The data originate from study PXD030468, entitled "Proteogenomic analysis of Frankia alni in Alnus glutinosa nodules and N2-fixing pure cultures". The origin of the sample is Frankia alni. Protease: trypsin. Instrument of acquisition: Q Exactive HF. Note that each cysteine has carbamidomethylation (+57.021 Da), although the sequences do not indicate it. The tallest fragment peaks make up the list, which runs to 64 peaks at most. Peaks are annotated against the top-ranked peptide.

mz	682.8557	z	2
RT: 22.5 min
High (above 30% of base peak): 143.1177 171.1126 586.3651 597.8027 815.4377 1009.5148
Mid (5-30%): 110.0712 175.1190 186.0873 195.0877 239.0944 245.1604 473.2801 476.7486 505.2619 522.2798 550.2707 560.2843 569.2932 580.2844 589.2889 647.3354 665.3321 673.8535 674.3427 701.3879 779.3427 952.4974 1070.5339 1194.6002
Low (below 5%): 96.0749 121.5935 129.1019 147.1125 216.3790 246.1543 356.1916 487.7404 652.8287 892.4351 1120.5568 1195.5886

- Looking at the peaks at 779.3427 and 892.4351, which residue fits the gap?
  Observed difference: 113.0924. Matching residue: leucine or isoleucine (L/I). Residue mass: 113.0841.

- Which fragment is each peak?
  597.8027,y_12++
1009.5148,y_10
815.4377,y_8
586.3651,y_6
143.1177,a_2
171.1126,b_2
1194.6002,y_12
674.3427,precursor-NH3++
505.2619,y_10++
673.8535,precursor-H2O++
175.1190,y_1
476.7486,y_9++
473.2801,y_5
701.3879,y_7
647.3354,y_13++
952.4974,y_9
589.2889,y_12-NH3++
195.0877,internal GH
550.2707,b_6
779.3427,b_8
522.2798,a_6
560.2843,b_12++
110.0712,immonium H
569.2932,y_11++
186.0873,internal GQ
892.4351,b_9
246.1543,y_2
356.1916,b_4
1120.5568,y_11-NH3

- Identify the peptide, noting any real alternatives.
  AVGQGHNDLGGLAR
Probability correct: 0.99
Also possible: n/a

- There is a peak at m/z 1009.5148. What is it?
  The identity of the m/z 1009.5148 peak is y_10: the last 10 residues (GHNDLGGLAR), charge 1+.

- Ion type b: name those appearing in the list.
  b2, b4, b6, b8, b9 and b12.